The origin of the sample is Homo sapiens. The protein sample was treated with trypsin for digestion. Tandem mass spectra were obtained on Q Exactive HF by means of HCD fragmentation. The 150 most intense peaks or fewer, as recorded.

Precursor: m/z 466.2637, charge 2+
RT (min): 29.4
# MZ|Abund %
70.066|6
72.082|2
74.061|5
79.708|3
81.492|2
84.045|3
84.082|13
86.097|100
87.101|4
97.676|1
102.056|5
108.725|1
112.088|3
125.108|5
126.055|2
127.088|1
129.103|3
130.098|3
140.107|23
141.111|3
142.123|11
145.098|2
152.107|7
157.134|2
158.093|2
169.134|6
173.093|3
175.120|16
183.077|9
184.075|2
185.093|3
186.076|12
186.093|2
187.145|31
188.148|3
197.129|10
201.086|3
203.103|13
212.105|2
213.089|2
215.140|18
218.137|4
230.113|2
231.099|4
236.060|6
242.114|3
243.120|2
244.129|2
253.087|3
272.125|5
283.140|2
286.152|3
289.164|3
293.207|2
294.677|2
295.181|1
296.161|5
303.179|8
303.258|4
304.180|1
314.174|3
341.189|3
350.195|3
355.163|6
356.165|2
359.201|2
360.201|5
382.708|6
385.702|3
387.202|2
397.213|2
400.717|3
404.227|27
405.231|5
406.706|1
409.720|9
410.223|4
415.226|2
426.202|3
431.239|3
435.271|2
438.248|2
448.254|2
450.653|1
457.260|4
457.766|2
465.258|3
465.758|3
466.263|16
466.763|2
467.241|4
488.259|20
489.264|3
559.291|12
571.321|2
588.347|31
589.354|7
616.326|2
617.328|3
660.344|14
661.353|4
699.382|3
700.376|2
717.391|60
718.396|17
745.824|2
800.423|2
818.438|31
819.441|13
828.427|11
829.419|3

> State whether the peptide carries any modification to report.
Yep: propionylation on K4.

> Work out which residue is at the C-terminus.
Residue: arginine (R).

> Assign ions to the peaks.
175.120 y1 +R; 303.179 y2 +Q; 404.227 y3 +T; 588.347 y4 +K[Propionyl]; 294.677 y4 2+; 717.391 y5 +E; 359.201 y5 2+; 818.438 y6 +T; 409.720 y6 2+; 215.140 b2 +LT; 158.093 y1-NH3; 286.152 y2-NH3; 387.202 y3-NH3; 571.321 y4-NH3; 699.382 y5-H2O; 350.195 y5-H2O 2+; 800.423 y6-H2O; 400.717 y6-H2O 2+; 197.129 b2-H2O; 187.145 a2; 457.260 prec-H2O 2+; 466.263 prec 2+; 203.103 internal TE-CO; 212.105 internal TQ-H2O; 213.089 internal TE-H2O; 230.113 internal TQ; 231.099 internal TE; 296.161 internal EK[Propionyl]-H2O; 314.174 internal EK[Propionyl]; 74.061 T immonium; 84.045 E-H2O immonium; 86.097 L/I immonium; 102.056 E immonium; 112.088 R-NH3 immonium; 87.101 L/I immonium iso1; 188.148 a2 iso1; 295.181 y4 2+ iso1; 304.180 y2 iso1; 405.231 y3 iso1; 410.223 y6 2+ iso1; 457.766 prec-H2O 2+ iso1; 466.763 prec 2+ iso1; 589.354 y4 iso1; 718.396 y5 iso1; 819.441 y6 iso1

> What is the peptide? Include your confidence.
LTEK[Propionyl]TQR
Confidence in the match: 90%

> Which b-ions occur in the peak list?
b2.